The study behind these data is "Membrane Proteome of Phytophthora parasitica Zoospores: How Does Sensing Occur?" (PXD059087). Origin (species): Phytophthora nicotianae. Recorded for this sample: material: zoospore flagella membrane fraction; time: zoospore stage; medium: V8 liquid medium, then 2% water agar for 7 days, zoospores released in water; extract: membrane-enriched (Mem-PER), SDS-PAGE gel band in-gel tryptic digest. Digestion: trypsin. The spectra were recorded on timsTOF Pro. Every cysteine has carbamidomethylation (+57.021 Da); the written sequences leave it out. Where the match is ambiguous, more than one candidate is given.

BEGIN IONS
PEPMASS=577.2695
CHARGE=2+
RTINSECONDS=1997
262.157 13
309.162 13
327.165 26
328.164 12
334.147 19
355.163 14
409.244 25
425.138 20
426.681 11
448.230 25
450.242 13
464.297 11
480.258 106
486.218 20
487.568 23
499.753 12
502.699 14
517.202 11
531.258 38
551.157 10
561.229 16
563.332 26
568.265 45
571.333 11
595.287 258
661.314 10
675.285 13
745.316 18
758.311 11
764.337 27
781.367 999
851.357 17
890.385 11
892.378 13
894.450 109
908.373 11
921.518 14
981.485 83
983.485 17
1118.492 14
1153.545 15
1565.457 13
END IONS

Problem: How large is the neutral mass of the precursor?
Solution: In daltons, 1152.524, from (m/z − 1.00728) × 2.

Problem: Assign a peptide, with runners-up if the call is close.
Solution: GDSIWDAFSR
Assignment confidence: high, 99%
Next best: none close

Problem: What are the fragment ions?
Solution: 355.163 b4-H2O, 480.258 y4, 568.265 prec-H2O 2+, 595.287 y5, 745.316 b7, 764.337 y6-NH3, 781.367 y6, 892.378 b8, 894.450 y7, 981.485 y8

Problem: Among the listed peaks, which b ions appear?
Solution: b7 and b8.